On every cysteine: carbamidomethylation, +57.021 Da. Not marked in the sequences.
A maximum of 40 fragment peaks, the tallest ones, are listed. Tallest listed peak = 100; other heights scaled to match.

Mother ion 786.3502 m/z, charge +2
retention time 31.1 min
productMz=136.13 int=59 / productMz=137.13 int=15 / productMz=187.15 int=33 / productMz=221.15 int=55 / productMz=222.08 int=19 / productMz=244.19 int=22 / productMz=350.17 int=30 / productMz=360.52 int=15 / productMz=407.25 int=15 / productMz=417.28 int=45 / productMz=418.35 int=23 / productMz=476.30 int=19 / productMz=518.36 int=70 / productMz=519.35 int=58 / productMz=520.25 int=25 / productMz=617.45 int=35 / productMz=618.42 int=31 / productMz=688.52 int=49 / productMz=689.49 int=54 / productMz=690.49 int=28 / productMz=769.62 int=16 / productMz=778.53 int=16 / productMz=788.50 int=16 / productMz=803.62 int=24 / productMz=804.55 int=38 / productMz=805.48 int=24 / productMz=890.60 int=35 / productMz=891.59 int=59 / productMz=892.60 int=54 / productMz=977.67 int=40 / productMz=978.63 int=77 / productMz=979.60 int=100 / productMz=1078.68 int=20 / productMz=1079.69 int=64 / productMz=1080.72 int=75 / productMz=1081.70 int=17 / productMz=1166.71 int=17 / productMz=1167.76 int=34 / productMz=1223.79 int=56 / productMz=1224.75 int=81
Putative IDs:
- YGEGSTSSDAVTGGQR [confident]
Elemental formula: C62H98N20O28; Calculated mass: 1570.6859 Da; Cleavages seen: 11 of 15; Organism: Deinococcus radiodurans; Measured neutral mass: 1570.686 Da; Residues whose order the peaks leave open: Y1-G2, G13-R16
Ion assignments: {"221.15": "b2", "350.17": "b3", "407.25": "b4", "417.28": "y4", "476.30": "b5-18", "518.36": "y5", "617.45": "y6", "688.52": "y7", "803.62": "y8", "890.60": "y9", "977.67": "y10", "1078.68": "y11"}

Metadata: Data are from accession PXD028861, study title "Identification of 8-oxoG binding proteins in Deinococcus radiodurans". Species sampled: Deinococcus radiodurans R1 = ATCC 13939 = DSM 20539. Recorded for this sample: strain: R1 (ATCC 13939); material: whole-cell lysate; genotype: wild type; treatment: 8-oxoG-modified RNA bait; medium: TGY; time: harvested at OD600 0.8; extract: RNA affinity pull-down eluate. Digestion: trypsin. Fragment ions were generated by HCD. The fragment scans are low resolution (about ±0.5 m/z).